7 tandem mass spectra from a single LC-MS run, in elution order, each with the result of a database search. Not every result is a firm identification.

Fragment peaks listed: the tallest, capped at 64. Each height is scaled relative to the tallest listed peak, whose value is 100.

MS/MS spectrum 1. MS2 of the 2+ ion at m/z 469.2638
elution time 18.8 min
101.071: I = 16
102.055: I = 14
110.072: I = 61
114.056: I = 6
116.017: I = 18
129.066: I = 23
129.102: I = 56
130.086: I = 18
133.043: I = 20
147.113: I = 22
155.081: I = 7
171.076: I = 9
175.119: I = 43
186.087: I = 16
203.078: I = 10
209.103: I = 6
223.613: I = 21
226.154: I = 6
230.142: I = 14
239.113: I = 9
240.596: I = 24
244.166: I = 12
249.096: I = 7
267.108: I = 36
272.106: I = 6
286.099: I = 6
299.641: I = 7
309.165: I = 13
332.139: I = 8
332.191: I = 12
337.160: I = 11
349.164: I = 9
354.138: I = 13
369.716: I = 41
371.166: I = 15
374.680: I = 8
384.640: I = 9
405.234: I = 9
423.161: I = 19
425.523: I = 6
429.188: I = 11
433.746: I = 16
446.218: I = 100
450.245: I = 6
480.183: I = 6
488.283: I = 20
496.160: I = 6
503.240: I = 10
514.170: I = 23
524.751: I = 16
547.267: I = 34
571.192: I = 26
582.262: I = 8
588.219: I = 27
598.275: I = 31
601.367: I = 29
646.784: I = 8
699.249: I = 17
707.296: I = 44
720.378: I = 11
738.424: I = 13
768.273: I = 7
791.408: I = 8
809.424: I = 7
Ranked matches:
1. AGAHLK(fo)GGAK, good, 90%
Mass error: -1.1 ppm | Order not fixed by the main ion series: none
Marked peaks: 101.071 -> a2 | 110.072 -> H immonium | 129.066 -> b2 | 129.102 -> y1-18 | 130.086 -> y1-17 | 147.113 -> y1 | 186.087 -> internal GGA | 309.165 -> a4 | 332.191 -> y4 | 337.160 -> b4 | 369.716 -> y7(2+) | 405.234 -> y8(2+) | 433.746 -> y9(2+) | 450.245 -> b5 | 488.283 -> y5 | 601.367 -> y6 | 720.378 -> b8 | 738.424 -> y7 | 791.408 -> b9

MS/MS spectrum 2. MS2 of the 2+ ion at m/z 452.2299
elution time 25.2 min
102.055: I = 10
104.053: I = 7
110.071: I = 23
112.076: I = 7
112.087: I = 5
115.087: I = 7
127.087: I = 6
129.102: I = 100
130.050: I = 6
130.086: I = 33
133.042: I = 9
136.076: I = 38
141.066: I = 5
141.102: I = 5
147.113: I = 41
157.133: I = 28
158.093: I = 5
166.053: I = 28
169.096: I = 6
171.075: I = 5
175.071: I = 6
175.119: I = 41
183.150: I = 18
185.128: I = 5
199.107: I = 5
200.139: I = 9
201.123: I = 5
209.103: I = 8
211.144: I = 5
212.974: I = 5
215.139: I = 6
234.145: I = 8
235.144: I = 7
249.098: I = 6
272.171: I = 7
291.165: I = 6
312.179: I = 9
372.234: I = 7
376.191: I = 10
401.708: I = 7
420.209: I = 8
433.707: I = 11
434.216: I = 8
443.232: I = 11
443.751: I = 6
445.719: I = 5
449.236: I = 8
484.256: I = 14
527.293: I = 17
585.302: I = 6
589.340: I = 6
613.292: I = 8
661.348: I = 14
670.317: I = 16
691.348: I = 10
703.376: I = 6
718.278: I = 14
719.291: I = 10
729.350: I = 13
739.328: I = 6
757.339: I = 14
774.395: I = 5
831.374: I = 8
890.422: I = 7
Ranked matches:
1. (fo)-IARDEGSK, fair, 80%
Marked peaks: 102.055 -> E immonium | 112.087 -> R-17 immonium | 129.102 -> y1-18 | 130.086 -> y1-17 | 147.113 -> y1 | 185.128 -> a2 | 234.145 -> y2 | 291.165 -> y3 | 420.209 -> y4 | 443.232 -> precursor-18(2+) | 484.256 -> b4 | 585.302 -> a5 | 613.292 -> b5 | 670.317 -> b6 | 691.348 -> y6 | 729.350 -> a7 | 739.328 -> b7-18 | 757.339 -> b7

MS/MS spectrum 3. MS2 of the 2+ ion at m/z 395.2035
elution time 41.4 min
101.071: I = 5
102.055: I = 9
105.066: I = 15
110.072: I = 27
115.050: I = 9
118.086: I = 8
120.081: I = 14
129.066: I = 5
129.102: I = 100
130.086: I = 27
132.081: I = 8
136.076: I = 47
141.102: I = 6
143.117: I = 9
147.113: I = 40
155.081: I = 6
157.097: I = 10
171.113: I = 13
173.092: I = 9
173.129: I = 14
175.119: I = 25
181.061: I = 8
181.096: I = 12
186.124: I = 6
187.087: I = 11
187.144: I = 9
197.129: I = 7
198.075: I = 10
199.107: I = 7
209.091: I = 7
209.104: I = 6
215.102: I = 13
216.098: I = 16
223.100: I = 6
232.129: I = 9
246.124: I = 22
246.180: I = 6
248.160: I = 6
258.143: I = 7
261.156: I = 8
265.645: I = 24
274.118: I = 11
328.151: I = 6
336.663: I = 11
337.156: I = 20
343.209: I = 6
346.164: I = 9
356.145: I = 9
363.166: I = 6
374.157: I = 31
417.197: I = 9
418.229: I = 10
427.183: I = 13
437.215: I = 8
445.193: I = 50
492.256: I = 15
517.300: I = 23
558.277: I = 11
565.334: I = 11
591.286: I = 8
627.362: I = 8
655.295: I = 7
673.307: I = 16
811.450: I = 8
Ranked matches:
1. (fo)-HAHAINV, tentative, 60%
Marked peaks: 110.072 -> H immonium | 118.086 -> y1 | 209.104 -> a2 | 215.102 -> y2-17 | 223.100 -> b4(2+) | 232.129 -> y2 | 328.151 -> b6-17(2+) | 336.663 -> b6(2+) | 346.164 -> a3 | 356.145 -> b3-18 | 374.157 -> b3 | 417.197 -> a4 | 427.183 -> b4-18 | 445.193 -> b4 | 558.277 -> b5 | 655.295 -> b6-17

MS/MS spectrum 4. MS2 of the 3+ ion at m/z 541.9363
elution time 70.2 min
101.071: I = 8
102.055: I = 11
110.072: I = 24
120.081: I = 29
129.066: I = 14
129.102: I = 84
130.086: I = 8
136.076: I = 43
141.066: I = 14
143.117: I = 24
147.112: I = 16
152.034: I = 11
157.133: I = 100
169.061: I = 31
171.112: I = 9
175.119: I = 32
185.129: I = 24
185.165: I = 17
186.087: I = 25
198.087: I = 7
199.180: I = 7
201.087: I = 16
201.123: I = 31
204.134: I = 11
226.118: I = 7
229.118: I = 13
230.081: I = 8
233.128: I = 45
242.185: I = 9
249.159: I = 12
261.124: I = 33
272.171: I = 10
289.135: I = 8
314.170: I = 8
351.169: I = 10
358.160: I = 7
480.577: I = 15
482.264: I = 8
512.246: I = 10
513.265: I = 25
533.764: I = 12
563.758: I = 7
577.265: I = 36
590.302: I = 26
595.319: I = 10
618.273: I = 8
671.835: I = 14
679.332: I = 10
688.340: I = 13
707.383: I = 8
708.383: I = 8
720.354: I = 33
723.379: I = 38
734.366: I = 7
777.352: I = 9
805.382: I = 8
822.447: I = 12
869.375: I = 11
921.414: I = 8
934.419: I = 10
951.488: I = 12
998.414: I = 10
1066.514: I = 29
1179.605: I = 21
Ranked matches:
1. AIEALKEYEPEM(ox)GK, firm, 98%
Mass error: +0.6 ppm | Order not fixed by the main ion series: A1-I2, A4-L5, Y8-E9, P10-E11
Marked peaks: 102.055 -> E immonium | 129.102 -> y1-18 | 130.086 -> y1-17 | 136.076 -> Y immonium | 147.112 -> y1 | 157.133 -> a2 | 185.129 -> b2 | 204.134 -> y2 | 289.135 -> y5(2+) | 314.170 -> b3 | 351.169 -> y3 | 513.265 -> y5-64 | 563.758 -> y9(2+) | 577.265 -> y5 | 869.375 -> y7 | 934.419 -> y8-64 | 998.414 -> y8

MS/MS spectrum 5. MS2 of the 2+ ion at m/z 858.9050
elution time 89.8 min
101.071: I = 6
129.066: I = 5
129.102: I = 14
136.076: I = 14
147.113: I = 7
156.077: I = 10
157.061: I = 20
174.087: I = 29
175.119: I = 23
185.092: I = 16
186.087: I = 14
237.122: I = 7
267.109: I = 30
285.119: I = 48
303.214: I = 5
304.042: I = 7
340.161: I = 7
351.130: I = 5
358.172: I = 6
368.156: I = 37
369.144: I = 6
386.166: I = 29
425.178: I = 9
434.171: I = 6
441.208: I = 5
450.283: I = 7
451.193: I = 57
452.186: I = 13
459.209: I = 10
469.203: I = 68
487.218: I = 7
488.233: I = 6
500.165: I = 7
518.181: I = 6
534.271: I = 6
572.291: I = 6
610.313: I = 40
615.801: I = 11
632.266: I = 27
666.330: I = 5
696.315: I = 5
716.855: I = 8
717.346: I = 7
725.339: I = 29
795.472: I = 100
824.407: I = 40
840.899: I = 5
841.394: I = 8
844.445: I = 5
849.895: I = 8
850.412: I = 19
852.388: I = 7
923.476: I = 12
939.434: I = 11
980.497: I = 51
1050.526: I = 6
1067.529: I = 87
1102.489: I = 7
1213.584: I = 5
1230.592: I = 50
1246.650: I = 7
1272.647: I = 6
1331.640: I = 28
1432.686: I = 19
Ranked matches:
1. (fo)-AGQTTYSGVVDC(cam)FRK, good, 85%
Mass error: +1.0 ppm | From protein: Electrogenic aspartate/glutamate antiporter SLC25A12, mitochondrial (Slc25a12, Q8BH59) | Position in protein: 552-566 | Order not fixed by the main ion series: A1-G2
Marked peaks: 101.071 -> Q immonium | 129.066 -> a2 | 129.102 -> y1-18 | 136.076 -> Y immonium | 147.113 -> y1 | 157.061 -> b2 | 186.087 -> internal GQ | 267.109 -> b3-18 | 285.119 -> b3 | 303.214 -> y2 | 358.172 -> a4 | 368.156 -> b4-18 | 369.144 -> b4-17 | 386.166 -> b4 | 450.283 -> y3 | 469.203 -> b5-18 | 487.218 -> b5 | 534.271 -> y9(2+) | 610.313 -> y4 | 615.801 -> y10(2+) | 632.266 -> b6-18 | 666.330 -> y11(2+) | 725.339 -> y5 | 824.407 -> y6 | 849.895 -> precursor-18(2+) | 923.476 -> y7 | 980.497 -> y8 | 1067.529 -> y9 | 1230.592 -> y10 | 1331.640 -> y11 | 1432.686 -> y12

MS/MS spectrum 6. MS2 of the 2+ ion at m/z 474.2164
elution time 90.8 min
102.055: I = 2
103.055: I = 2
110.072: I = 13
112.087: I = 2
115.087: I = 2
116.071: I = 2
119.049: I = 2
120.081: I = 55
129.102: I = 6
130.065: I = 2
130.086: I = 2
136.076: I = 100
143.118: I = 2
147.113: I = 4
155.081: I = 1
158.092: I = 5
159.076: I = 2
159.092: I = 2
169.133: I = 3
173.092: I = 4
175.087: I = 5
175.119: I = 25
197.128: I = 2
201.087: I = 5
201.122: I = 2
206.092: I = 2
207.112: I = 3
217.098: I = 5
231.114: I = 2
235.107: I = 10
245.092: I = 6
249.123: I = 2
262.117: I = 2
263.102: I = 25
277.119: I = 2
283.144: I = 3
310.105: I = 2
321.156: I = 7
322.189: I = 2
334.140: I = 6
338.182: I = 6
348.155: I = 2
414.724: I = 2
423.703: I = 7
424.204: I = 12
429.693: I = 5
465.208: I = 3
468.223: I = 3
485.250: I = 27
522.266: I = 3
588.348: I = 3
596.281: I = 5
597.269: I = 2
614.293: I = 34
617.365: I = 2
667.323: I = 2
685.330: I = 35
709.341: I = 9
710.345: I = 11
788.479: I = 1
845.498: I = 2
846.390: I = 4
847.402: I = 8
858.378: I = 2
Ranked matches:
1. (fo)-AYAEFYR, fair, 80%
Marked peaks: 102.055 -> E immonium | 112.087 -> R-17 immonium | 120.081 -> F immonium | 136.076 -> Y immonium | 158.092 -> y1-17 | 173.092 -> internal AE-28 | 175.119 -> y1 | 201.087 -> internal AE | 235.107 -> a2 | 245.092 -> b2-18 | 249.123 -> internal EF-28 | 263.102 -> b2 | 277.119 -> internal EF | 321.156 -> y2-17 | 334.140 -> b3 | 338.182 -> y2 | 348.155 -> internal AEF | 465.208 -> precursor-18(2+) | 468.223 -> y3-17 | 485.250 -> y3 | 596.281 -> y4-18 | 597.269 -> y4-17 | 614.293 -> y4 | 667.323 -> y5-18 | 685.330 -> y5

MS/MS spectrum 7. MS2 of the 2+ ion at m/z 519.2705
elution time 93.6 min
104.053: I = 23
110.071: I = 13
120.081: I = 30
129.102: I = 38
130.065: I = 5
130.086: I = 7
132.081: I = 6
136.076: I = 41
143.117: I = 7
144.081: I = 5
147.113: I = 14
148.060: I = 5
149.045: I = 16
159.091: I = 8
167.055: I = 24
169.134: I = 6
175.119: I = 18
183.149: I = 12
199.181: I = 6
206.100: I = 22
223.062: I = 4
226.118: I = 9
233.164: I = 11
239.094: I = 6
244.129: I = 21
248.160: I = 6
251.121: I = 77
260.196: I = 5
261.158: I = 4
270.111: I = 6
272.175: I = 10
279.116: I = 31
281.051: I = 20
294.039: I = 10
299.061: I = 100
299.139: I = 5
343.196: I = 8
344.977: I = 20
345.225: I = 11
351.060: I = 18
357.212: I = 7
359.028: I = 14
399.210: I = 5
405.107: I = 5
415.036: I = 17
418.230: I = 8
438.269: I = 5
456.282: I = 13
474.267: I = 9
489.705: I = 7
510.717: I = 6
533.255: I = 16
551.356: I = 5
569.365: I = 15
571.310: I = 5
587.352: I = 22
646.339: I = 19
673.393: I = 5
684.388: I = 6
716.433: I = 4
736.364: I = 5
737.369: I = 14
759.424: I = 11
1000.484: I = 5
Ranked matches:
1. MFIIDKVDG, fair, 80%
Marked peaks: 104.053 -> M immonium | 120.081 -> F immonium | 251.121 -> a2 | 279.116 -> b2 | 343.196 -> internal DKV | 357.212 -> internal IDK | 418.230 -> y4 | 456.282 -> internal IDKV | 533.255 -> y5 | 646.339 -> y6 | 759.424 -> y7

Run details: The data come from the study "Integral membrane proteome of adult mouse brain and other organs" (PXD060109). Taxon: Mus musculus. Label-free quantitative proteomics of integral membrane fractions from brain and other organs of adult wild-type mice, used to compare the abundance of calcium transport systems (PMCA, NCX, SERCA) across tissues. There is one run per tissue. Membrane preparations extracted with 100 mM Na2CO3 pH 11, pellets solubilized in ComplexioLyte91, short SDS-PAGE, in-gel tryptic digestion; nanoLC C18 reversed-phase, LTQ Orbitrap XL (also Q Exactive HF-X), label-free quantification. Recorded for this sample: genotype: wild type; material: skeletal muscle; extract: integral membrane fraction (carbonate-extracted); time: adult. enzyme=trypsin.